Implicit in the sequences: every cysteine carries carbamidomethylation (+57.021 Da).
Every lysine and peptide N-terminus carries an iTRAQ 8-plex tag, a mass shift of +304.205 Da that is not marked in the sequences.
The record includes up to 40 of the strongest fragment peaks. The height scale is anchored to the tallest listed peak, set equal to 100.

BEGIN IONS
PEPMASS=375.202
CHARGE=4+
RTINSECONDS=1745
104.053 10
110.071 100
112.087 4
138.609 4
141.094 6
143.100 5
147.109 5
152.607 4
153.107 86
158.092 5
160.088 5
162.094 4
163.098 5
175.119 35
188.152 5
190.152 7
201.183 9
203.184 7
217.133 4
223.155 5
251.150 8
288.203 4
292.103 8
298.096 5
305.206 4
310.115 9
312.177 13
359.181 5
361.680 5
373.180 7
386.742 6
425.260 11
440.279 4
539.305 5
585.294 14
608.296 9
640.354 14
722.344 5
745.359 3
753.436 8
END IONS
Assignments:
175.12  y(1) +R
312.18  y(2) +H
425.26  y(3) +L
539.31  y(4) +N
640.35  y(5) +T
753.44  y(6) +L
608.30  b(3) +MGD
745.36  b(4) +H
373.18  b(4) 2+
158.09  y(1)-NH3
585.29  b(8)-NH3 2+
223.16  int HL-CO
251.15  int HL
310.12  int GDH
104.05  imm. M
110.07  imm. H
112.09  imm. R-NH3
Interpretation: MGDHLTNLHR
Confidence in the match: 0.99
Molecular formula: C56[13C]7H104N21[15N]O18S
Explained intensity: 56%
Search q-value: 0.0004
Protein: Ferritin light chain (FTL, P02792)
Residues: 145-154
Measured neutral mass: 1496.779 Da
Residues the ladder does not order: M1-D3

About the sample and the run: The specimen is from Homo sapiens. The sample: material: uterosacral ligament connective tissue. The digestion used trypsin. The measurements were made on Q Exactive.